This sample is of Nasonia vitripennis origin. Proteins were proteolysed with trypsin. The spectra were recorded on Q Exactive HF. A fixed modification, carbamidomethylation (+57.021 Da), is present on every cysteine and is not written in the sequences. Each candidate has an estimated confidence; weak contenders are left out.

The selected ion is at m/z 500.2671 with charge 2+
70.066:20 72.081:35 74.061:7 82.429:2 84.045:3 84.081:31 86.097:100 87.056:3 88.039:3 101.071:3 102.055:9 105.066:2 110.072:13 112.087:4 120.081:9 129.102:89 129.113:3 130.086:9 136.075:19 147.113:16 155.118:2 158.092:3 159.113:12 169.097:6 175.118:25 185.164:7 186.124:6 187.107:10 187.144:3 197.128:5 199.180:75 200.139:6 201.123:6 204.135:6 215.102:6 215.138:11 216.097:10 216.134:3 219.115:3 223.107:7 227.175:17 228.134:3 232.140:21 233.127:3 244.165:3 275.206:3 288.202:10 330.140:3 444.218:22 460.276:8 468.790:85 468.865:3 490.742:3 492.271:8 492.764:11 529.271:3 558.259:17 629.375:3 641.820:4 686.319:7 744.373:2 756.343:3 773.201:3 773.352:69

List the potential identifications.
#1 LISQNPDGR (very strong)

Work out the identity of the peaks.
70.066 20 immonium P
72.081 35 n/a
74.061 7 n/a
82.429 2 n/a
84.045 3 immonium Q-NH3
84.081 31 n/a
86.097 100 immonium L/I
87.056 3 immonium N
88.039 3 immonium D
101.071 3 immonium Q
102.055 9 n/a
105.066 2 n/a
110.072 13 n/a
112.087 4 immonium R-NH3
120.081 9 n/a
129.102 89 n/a
129.113 3 immonium R
130.086 9 n/a
136.075 19 n/a
147.113 16 n/a
155.118 2 n/a
158.092 3 y1-NH3
159.113 12 n/a
169.097 6 n/a
175.118 25 y1
185.164 7 n/a
186.124 6 n/a
187.107 10 n/a
187.144 3 n/a
197.128 5 n/a
199.180 75 a2
200.139 6 n/a
201.123 6 internal IS
204.135 6 n/a
215.102 6 n/a
215.138 11 n/a
216.097 10 internal SQ
216.134 3 n/a
219.115 3 n/a
223.107 7 n/a
227.175 17 b2
228.134 3 n/a
232.140 21 y2
233.127 3 n/a
244.165 3 n/a
275.206 3 n/a
288.202 10 n/a
330.140 3 y3-NH3
444.218 22 y4
460.276 8 n/a
468.790 85 n/a
468.865 3 n/a
490.742 3 n/a
492.271 8 n/a
492.764 11 n/a
529.271 3 n/a
558.259 17 y5
629.375 3 n/a
641.820 4 n/a
686.319 7 y6
744.373 2 n/a
756.343 3 n/a
773.201 3 n/a
773.352 69 y7

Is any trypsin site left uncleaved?
Zero.

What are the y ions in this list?
y1, y2, y4, y5, y6 and y7.